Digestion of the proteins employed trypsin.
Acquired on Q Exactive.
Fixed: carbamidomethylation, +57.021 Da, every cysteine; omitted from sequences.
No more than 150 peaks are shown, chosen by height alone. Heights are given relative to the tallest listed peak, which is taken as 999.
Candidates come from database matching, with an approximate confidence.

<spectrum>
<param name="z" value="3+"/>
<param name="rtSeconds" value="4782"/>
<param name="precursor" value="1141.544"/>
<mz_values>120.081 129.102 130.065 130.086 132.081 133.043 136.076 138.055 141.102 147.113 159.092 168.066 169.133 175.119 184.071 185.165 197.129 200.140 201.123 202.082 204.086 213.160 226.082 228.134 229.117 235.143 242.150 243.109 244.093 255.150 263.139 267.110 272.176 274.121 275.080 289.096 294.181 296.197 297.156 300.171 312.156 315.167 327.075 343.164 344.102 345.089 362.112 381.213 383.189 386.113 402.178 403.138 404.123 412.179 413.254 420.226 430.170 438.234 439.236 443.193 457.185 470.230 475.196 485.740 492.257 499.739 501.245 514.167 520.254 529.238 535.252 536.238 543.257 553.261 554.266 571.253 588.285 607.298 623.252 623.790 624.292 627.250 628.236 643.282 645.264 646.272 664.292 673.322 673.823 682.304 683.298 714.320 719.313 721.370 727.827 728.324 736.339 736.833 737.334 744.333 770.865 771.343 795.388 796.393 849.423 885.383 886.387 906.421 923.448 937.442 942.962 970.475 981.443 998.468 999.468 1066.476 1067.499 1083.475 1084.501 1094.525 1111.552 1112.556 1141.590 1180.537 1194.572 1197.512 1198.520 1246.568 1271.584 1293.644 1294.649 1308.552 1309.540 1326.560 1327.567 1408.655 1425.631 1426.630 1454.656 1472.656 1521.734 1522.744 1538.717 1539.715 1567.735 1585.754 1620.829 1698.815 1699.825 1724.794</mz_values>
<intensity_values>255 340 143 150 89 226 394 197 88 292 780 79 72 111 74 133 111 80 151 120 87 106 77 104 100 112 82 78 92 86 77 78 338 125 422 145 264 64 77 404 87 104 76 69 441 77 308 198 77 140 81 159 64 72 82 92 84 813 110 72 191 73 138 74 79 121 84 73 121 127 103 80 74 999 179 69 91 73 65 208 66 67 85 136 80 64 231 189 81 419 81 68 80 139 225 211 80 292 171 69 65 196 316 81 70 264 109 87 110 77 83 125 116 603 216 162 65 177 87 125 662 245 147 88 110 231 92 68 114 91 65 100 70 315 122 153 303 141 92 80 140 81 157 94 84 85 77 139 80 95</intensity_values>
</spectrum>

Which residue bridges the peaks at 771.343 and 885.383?
Taking the difference yields 114.040, in agreement with asparagine (N), residue mass 114.043.

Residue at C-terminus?
Lysine (K)

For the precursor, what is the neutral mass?
M = (m/z − 1.00728) × 3 = 3421.610 Da.

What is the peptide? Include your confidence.
1. YVEHNQNLICNSLLWLVENCQLEN(+0.98)GSFK: near certain

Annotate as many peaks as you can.
Imm-F 120.081, y(1)-H2O 129.102, y(1)-NH3 130.086, Imm-C(cam) 133.043, Imm-Y 136.076, y(1) 147.113, Imm-W 159.092, NS-H2O internal 184.071, LV-CO internal 185.165, NL-CO internal 200.140, SL internal 201.123, NS internal 202.082, LV internal 213.160, EN-H2O internal 226.082, NL internal 228.134, VE internal 229.117, a(2) 235.143, QL internal 242.150, NQ internal 243.109, EN internal 244.093, b(2) 263.139, EH internal 267.110, LW-CO internal 272.176, IC internal 274.121, CN internal 275.080, CQ internal 289.096, y(2) 294.181, NSL-H2O internal 297.156, LW internal 300.171, NSL internal 315.167, VEN internal 343.164, CNS-H2O internal 344.102, CNS internal 362.112, y(3) 381.213, ENC-H2O internal 386.113, CQL internal 402.178, NCQ internal 403.138, ENC internal 404.123, LLW internal 413.254, y(4)-H2O 420.226, y(4) 438.234, y(4) iso1 439.236, b(7)²⁺ 443.193, ICNS internal 475.196, b(8)²⁺ 499.739, a(4) 501.245, b(4) 529.238, y(5)-H2O 535.252, y(5)-NH3 536.238, y(5) 553.261, y(5) iso1 554.266, b(5) 643.282, y(6)-H2O 664.292, y(6) 682.304, b(12)-H2O²⁺ 727.827, b(12)-H2O²⁺ iso1 728.324, b(12)²⁺ 736.833, b(12)²⁺ iso1 737.334, b(6) 771.343, y(7) 795.388, y(7) iso1 796.393, b(7) 885.383, b(7) iso1 886.387, y(8)-NH3 906.421, y(8) 923.448, b(15)²⁺ 942.962, a(8) 970.475, b(8)-NH3 981.443, b(8) 998.468, b(8) iso1 999.468, y(9) 1083.475, b(9)-NH3 1094.525, b(9) 1111.552, b(9) iso1 1112.556, y(10) 1197.512, y(10) iso1 1198.520, b(10) 1271.584, y(11)-H2O 1308.552, y(11)-NH3 1309.540, y(11) 1326.560, y(11) iso1 1327.567, y(12) 1425.631, y(12) iso1 1426.630, b(12)-H2O 1454.656, b(12) 1472.656, y(13) 1538.717, y(13) iso1 1539.715, b(13)-H2O 1567.735, b(13) 1585.754, b(14) 1698.815, b(14) iso1 1699.825, y(14) 1724.794

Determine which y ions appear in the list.
y1, y2, y3, y4, y5, y6, y7, y8, y9, y10, y11, y12, y13 and y14.

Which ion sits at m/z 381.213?
The ion y(3) accounts for m/z 381.213: the last 3 residues (SFK), charge 1+.

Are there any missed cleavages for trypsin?
No.